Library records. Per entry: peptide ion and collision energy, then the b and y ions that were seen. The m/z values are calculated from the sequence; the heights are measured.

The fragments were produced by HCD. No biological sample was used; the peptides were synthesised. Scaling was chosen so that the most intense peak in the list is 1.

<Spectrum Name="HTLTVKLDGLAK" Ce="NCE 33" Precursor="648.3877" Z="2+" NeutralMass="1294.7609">
<m_z>147.113 218.150 239.114 331.234 352.198 388.255 397.250 422.269 453.246 454.764 472.792 483.274 503.282 529.334 539.816 575.335 579.858 616.366 680.409 744.461 793.493 843.530 908.520 944.578 965.541 1057.662 1078.625 1149.663 1158.709</m_z>
<ab>0.22 0.29 1.00 0.04 0.08 0.37 0.04 0.01 0.08 0.02 0.03 0.01 0.11 0.04 0.02 0.09 0.16 0.18 0.05 0.23 0.03 0.13 0.10 0.26 0.03 0.49 0.07 0.04 0.28</ab>
<annotation>"y_1" "y_2" "b_2" "y_3" "b_3" "y_4" "b_7(2+)" "y_8(2+)" "b_4" "b_8(2+)" "y_9(2+)" "b_9(2+)" "y_5" "y_10(2+)" "b_10(2+)" "b_11(2+)" "y_11(2+)" "y_6" "b_6" "y_7" "b_7" "y_8" "b_8" "y_9" "b_9" "y_10" "b_10" "b_11" "y_11"</annotation>
</Spectrum>

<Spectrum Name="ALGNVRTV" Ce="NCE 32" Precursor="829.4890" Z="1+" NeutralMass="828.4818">
<m_z>185.128 219.134 242.150 356.193 375.235 455.261 474.303 611.362 645.368 712.410</m_z>
<ab>0.39 0.13 0.10 0.71 0.23 0.52 0.12 1.00 0.11 0.27</ab>
<annotation>"b_2" "y_2" "b_3" "b_4" "y_3" "b_5" "y_4" "b_6" "y_6" "b_7"</annotation>
</Spectrum>

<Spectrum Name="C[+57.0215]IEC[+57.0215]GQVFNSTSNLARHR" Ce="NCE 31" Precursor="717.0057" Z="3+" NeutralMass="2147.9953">
<m_z>175.119 274.122 312.178 403.165 521.281 578.302 651.837 701.371 765.400 793.911 873.926 938.448 994.990</m_z>
<ab>0.14 0.16 0.02 0.10 0.02 0.04 0.13 0.14 0.09 0.35 0.56 1.00 0.03</ab>
<annotation>"y_1" "b_2" "y_2" "b_3" "y_9(2+)" "y_10(2+)" "y_11(2+)" "y_12(2+)" "y_13(2+)" "y_14(2+)" "y_15(2+)" "y_16(2+)" "y_17(2+)"</annotation>
</Spectrum>

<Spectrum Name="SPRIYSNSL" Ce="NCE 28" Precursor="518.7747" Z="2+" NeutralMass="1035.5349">
<m_z>132.102 185.092 219.134 341.193 453.227 454.277 617.341 704.373 818.416 905.448</m_z>
<ab>0.64 0.06 0.57 0.07 0.47 0.10 0.54 0.41 1.00 0.45</ab>
<annotation>"y_1" "b_2" "y_2" "b_3" "b_8(2+)" "b_4" "b_5" "b_6" "b_7" "b_8"</annotation>
</Spectrum>

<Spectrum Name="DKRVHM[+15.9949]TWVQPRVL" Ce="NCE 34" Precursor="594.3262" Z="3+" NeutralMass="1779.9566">
<m_z>132.102 231.170 242.666 244.129 318.682 392.200 400.230 442.724 484.324 535.764 585.298 612.383 636.358 711.451 769.425 783.393 897.531 998.578</m_z>
<ab>0.53 0.06 0.07 0.21 0.24 0.15 0.07 0.18 0.85 0.18 0.30 0.83 0.24 1.00 0.10 0.09 0.45 0.31</ab>
<annotation>"y_1" "y_2" "y_4(2+)" "b_2" "b_5(2+)" "b_6(2+)" "b_3" "b_7(2+)" "y_4" "b_8(2+)" "b_9(2+)" "y_5" "b_5" "y_6" "y_12(2+)" "b_6" "y_7" "y_8"</annotation>
</Spectrum>

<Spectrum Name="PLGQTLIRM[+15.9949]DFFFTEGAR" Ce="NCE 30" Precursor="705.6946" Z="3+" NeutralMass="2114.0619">
<m_z>175.119 211.144 268.166 303.178 396.224 432.220 533.268 571.305 680.336 696.822 718.374 753.364 809.906 827.405 860.430 924.459 952.970 974.473 1009.512</m_z>
<ab>0.06 0.29 0.09 0.08 0.07 0.02 0.08 0.06 0.10 0.09 0.04 0.07 0.08 0.09 0.24 0.10 1.00 0.07 0.37</ab>
<annotation>"y_1" "b_2" "b_3" "y_3" "b_4" "y_4" "y_5" "b_10(2+)" "y_6" "y_11(2+)" "b_12(2+)" "y_12(2+)" "y_13(2+)" "y_7" "y_14(2+)" "y_15(2+)" "y_16(2+)" "y_8" "y_17(2+)"</annotation>
</Spectrum>

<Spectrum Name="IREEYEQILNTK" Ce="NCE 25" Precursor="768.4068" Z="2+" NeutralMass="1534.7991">
<m_z>147.113 248.160 270.192 362.203 474.725 475.287 528.278 531.267 587.809 644.830 691.341 695.354 711.865 716.430 820.384 845.473 948.442 1008.536 1061.526 1174.610 1266.621 1288.653 1389.701</m_z>
<ab>0.26 0.61 0.05 0.87 0.19 0.49 0.15 0.24 0.04 0.04 0.10 0.43 0.04 0.14 0.33 0.08 0.59 0.16 0.91 1.00 0.14 0.54 0.21</ab>
<annotation>"y_1" "y_2" "b_2" "y_3" "b_7(2+)" "y_4" "b_4" "b_8(2+)" "b_9(2+)" "b_10(2+)" "b_5" "b_11(2+)" "y_11(2+)" "y_6" "b_6" "y_7" "b_7" "y_8" "b_8" "b_9" "y_10" "b_10" "b_11"</annotation>
</Spectrum>

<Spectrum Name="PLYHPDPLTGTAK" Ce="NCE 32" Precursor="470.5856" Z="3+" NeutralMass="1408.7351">
<m_z>147.113 211.144 218.150 256.137 304.663 319.198 344.205 362.177 374.207 376.219 410.703 450.245 467.245 477.267 511.266 517.769 518.775 590.351 600.306 656.848 687.404 723.346 802.430 820.399 899.483 933.483 1091.552</m_z>
<ab>0.14 0.25 0.10 0.05 0.02 0.05 0.22 0.67 0.10 0.13 0.09 0.10 0.03 0.41 0.26 0.01 0.13 0.12 0.04 0.08 1.00 0.20 0.13 0.03 0.43 0.04 0.02</ab>
<annotation>"y_1" "b_2" "y_2" "b_4(2+)" "b_5(2+)" "y_3" "y_7(2+)" "b_6(2+)" "b_3" "y_4" "b_7(2+)" "y_9(2+)" "b_8(2+)" "y_5" "b_4" "b_9(2+)" "y_10(2+)" "y_6" "y_11(2+)" "y_12(2+)" "y_7" "b_6" "y_8" "b_7" "y_9" "b_8" "b_10"</annotation>
</Spectrum>

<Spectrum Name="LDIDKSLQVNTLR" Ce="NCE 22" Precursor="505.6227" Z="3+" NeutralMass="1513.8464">
<m_z>175.119 229.118 252.150 288.203 301.685 342.202 365.714 389.251 393.224 457.253 503.294 506.787 529.819 563.809 585.324 587.333 602.362 614.333 643.875 672.356 701.388 730.421 785.440 843.505 913.499 930.537 1012.567</m_z>
<ab>0.01 0.29 0.01 0.01 0.03 0.03 0.02 0.05 0.01 0.07 0.19 0.02 0.04 0.01 0.01 0.27 0.15 0.01 1.00 0.01 0.65 0.04 0.03 0.01 0.06 0.03 0.01</ab>
<annotation>"y_1" "b_2" "y_4(2+)" "y_2" "y_5(2+)" "b_3" "y_6(2+)" "y_3" "b_7(2+)" "b_8(2+)" "y_4" "b_9(2+)" "y_9(2+)" "b_10(2+)" "b_5" "y_10(2+)" "y_5" "b_11(2+)" "y_11(2+)" "b_6" "y_12(2+)" "y_6" "b_7" "y_7" "b_8" "y_8" "b_9"</annotation>
</Spectrum>

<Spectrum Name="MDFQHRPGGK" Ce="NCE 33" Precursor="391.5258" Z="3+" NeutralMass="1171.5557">
<m_z>147.113 204.134 247.075 261.156 326.188 358.208 390.217 463.751 485.222 514.310 521.265 651.369 779.427</m_z>
<ab>0.53 0.11 0.20 0.17 0.31 0.48 0.09 0.29 0.03 0.43 0.54 1.00 0.30</ab>
<annotation>"y_1" "y_2" "b_2" "y_3" "y_6(2+)" "y_4" "y_7(2+)" "y_8(2+)" "b_8(2+)" "y_5" "y_9(2+)" "y_6" "y_7"</annotation>
</Spectrum>